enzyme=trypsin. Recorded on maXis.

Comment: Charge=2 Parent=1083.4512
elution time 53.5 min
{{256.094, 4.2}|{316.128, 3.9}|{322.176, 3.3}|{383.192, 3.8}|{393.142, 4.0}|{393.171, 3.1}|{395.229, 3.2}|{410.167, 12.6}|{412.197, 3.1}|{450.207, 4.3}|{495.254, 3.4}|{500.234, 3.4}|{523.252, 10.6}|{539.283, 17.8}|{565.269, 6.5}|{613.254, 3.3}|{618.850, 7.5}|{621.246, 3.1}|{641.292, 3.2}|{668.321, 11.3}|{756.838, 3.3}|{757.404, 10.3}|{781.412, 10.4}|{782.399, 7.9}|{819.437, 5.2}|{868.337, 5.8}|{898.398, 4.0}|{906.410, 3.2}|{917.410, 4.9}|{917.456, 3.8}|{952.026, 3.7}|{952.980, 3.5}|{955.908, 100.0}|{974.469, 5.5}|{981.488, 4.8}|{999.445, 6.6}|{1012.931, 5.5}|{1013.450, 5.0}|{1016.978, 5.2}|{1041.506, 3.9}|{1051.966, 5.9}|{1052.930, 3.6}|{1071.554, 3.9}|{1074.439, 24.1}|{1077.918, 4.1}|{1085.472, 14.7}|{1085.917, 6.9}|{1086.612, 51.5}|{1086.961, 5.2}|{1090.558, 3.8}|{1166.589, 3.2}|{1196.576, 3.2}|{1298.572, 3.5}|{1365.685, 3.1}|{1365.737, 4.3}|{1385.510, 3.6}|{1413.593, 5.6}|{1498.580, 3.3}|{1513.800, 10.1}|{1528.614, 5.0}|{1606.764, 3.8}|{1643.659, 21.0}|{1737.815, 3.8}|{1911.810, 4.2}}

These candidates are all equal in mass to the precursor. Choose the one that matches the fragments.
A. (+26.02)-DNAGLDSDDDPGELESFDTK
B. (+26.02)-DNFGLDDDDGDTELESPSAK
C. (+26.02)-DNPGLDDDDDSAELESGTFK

Result: C, (+26.02)-DNPGLDDDDDSAELESGTFK.

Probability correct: 85%
Peaks accounted for: 955.908 y18++ | 1074.439 precursor-H2O++ | 1643.659 y15+ | 539.283 y5+ | 410.167 b4+ | 668.321 y6+ | 523.252 b5+ | 781.412 y7+ | 868.337 b8+ | 1413.593 y13+ | 1012.931 y19++ | 1528.614 y14+ | 981.488 y9+ | 256.094 b2+ | 393.142 b4-NH3+ | 383.192 PGLD internal | 1385.510 b13+ | 1298.572 y12+ | 495.254 a5+ | 1498.580 b14+ | 395.229 y3+ | 621.246 b6-NH3+